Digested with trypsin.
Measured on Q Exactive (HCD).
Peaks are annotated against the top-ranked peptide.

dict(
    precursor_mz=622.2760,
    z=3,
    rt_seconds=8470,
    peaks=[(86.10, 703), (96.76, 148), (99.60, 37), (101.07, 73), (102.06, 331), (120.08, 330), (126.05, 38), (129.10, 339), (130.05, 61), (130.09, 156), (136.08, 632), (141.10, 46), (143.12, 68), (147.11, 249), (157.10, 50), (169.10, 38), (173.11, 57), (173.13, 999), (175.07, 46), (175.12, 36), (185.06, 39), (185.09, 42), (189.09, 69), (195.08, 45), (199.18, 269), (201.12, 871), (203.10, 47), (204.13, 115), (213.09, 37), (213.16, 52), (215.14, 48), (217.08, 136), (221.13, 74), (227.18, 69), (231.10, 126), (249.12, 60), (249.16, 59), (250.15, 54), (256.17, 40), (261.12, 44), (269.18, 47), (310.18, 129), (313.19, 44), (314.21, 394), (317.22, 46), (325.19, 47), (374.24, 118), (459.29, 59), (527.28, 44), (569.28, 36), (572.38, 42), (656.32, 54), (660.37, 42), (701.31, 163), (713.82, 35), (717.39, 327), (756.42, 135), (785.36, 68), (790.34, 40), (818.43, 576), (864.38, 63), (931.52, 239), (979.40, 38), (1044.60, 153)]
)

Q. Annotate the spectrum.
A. {"imm(E)": 102.06, "imm(F)": 120.08, "y1-H2O": 129.10, "y1-NH3": 130.09, "imm(Y)": 136.08, "y1": 147.11, "b3++": 157.10, "b2": 185.09, "y2": 310.18, "b3": 313.19, "b5": 527.28, "b6": 656.32, "y5": 701.31, "b7": 785.36, "y6": 864.38, "y7": 979.40}

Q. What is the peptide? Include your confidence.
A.
- SPKDVEETDYDEFYK, 99%
Probable second peptide in the scan: TVIITGANTGIGK/2 at m/z 622.86, with b2 201.12, y2 204.13, b3 314.21, y3 317.22, y4 374.24, y7 660.37, y8 717.39, y9 818.43, y10 931.52, y11 1044.60